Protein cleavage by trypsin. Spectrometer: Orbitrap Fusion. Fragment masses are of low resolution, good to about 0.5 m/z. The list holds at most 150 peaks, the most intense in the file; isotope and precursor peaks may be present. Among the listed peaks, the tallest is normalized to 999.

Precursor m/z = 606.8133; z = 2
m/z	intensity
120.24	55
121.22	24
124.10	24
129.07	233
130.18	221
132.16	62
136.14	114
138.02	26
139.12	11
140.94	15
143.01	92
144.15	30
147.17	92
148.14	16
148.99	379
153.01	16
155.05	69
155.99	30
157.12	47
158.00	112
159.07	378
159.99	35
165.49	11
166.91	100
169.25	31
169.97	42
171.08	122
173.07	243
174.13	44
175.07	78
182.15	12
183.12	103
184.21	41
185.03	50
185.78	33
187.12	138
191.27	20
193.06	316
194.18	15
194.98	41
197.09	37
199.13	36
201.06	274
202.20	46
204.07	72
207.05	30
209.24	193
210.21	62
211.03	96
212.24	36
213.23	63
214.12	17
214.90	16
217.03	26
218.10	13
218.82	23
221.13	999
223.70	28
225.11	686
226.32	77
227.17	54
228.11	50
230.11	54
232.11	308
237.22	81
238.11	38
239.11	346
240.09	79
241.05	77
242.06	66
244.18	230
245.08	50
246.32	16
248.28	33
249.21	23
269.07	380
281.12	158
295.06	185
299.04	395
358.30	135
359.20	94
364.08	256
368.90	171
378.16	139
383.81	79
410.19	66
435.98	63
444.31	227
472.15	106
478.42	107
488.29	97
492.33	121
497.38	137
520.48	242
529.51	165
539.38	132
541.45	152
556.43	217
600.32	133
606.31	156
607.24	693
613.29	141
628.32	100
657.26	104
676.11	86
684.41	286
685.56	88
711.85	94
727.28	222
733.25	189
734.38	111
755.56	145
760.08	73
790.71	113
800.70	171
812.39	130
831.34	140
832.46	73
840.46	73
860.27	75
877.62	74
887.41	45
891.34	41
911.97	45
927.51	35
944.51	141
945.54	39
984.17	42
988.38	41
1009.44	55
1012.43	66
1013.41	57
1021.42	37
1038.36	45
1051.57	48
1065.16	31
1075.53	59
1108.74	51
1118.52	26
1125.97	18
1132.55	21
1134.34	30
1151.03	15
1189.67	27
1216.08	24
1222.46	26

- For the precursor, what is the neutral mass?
  1211.612 Da, found by subtracting 1.00728 from the m/z and multiplying the difference by 2.

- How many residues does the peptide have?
  A total of 12 residues.

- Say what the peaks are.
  {"147.17": "y1 +K", "204.07": "y2 +G", "556.43": "y6", "613.29": "y7 +G", "684.41": "y8 +A", "831.34": "y9 +F", "944.51": "y10 +I", "1075.53": "y11 +M", "269.07": "b2 +HM", "600.32": "b5 +IFA", "657.26": "b6 +G", "1009.44": "b10", "129.07": "y1-H2O", "187.12": "y2-NH3", "539.38": "y6-NH3", "927.51": "y10-NH3", "364.08": "b3-H2O", "529.51": "b4 or y11-H2O^2", "120.24": "Imm-F", "685.56": "y8 M+1", "832.46": "y9 M+1", "945.54": "y10 M+1"}

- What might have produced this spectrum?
  HMIFAGPPGTGK
ID confidence: 99%

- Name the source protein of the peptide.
  ESX-1 secretion system protein EccA1 (eccA1, A0QNI9), residues 330 to 341.

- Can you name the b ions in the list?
  b2, b5, b6 and b10.

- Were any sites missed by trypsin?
  Count: 0.

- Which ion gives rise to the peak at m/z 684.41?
  The annotation at m/z 684.41 is y8, which stands for the last 8 residues (AGPPGTGK), charge 1+.